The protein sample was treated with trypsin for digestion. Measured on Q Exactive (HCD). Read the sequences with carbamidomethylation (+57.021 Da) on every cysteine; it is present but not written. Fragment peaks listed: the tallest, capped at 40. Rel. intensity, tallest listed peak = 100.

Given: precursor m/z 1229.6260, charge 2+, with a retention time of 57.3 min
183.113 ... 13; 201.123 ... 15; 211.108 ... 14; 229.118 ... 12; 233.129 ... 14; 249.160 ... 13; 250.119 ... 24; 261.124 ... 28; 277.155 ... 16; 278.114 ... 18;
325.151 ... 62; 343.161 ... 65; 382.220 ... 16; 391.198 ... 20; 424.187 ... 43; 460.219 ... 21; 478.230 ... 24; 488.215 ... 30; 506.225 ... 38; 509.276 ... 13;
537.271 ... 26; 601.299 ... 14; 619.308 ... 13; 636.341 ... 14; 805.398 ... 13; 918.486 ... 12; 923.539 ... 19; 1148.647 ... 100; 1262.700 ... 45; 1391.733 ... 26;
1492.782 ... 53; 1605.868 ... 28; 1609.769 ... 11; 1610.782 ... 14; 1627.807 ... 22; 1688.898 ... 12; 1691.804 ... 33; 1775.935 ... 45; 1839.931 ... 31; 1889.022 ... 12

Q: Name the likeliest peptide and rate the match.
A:
- EVNYLSM[Oxidation]LTENPQRPYYLVL (almost certain)

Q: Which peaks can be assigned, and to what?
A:
a2 201.123
b2-H2O 211.108
b2 229.118
int PY-CO 233.129
int YL-CO 249.160
int NY-CO 250.119
int PY 261.124
int YL 277.155
int NY 278.114
b3-H2O 325.151
b3 343.161
int PQR 382.220
int NYL 391.198
int PYY 424.187
a4 478.230
b4-H2O 488.215
b4 506.225
int PYYL 537.271
b5-H2O 601.299
b5 619.308
int PYYLV 636.341
int PQRPYY 805.398
y7 923.539
y9 1148.647
y10 1262.700
y11 1391.733
y12 1492.782
y13 1605.868
b14-CH4SO 1627.807
y14-CH4SO 1688.898
b14 1691.804
y15-CH4SO 1775.935
y15 1839.931
y16-CH4SO 1889.022